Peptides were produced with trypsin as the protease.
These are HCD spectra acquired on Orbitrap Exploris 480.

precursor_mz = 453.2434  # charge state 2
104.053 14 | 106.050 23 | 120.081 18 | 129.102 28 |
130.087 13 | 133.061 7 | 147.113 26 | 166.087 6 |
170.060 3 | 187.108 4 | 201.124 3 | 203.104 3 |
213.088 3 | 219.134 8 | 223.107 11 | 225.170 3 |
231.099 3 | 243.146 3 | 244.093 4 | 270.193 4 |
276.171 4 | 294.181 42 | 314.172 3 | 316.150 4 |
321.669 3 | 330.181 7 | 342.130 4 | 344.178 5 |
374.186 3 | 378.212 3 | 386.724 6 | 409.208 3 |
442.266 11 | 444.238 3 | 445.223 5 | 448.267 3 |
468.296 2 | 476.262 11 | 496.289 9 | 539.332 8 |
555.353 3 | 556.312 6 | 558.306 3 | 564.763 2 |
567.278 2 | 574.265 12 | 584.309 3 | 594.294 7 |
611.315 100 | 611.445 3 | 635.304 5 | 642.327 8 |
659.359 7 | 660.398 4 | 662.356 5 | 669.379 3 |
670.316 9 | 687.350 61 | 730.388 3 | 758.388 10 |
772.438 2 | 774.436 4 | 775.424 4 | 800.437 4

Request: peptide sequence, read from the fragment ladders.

The precursor ion at m/z 453.2434 carries charge 2+, so its neutral mass is 904.472 Da.

Beginning at water plus a proton (19.018), read the y ions from the C-terminus:
y1 106.050: +87.032 = S
y2 219.134: +113.084 = L/I
y? 660.398: +441.264 = residues left unassigned
y? 774.436: +114.038 = N
How far from the last y ion to MH+? 131.04 = M

For the b series, read from the N-terminus and start from a proton (1.007):
b? 374.186: +373.179 = residues left unassigned
b? 445.223: +71.037 = A
b? 574.265: +129.042 = E
b? 687.350: +113.085 = L/I
b? 800.437: +113.087 = L/I
Taking water and the last b ion from MH+ leaves 87.03 = S

Joining the ladders at b 374.186 and y 660.398: 128.10 = K

The peptide that matches is MNKAELIS, with a calculated mass of 904.469 Da. These steps cannot tell L from I.

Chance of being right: 99%
Assigned peaks:
- b6, 687.350
- y1, 106.050
- imm M, 104.053
- b5, 574.265
- internal KAEL, 442.266
- y2, 219.134
- a6, 659.359
- b6(2+), 344.178
- b4, 445.223
- b7, 800.437
- y7, 774.436
- y6, 660.398
- b3, 374.186
- y2-H2O, 201.124
- precursor-H2O(2+), 444.238
- internal AEL, 314.172
- a7, 772.438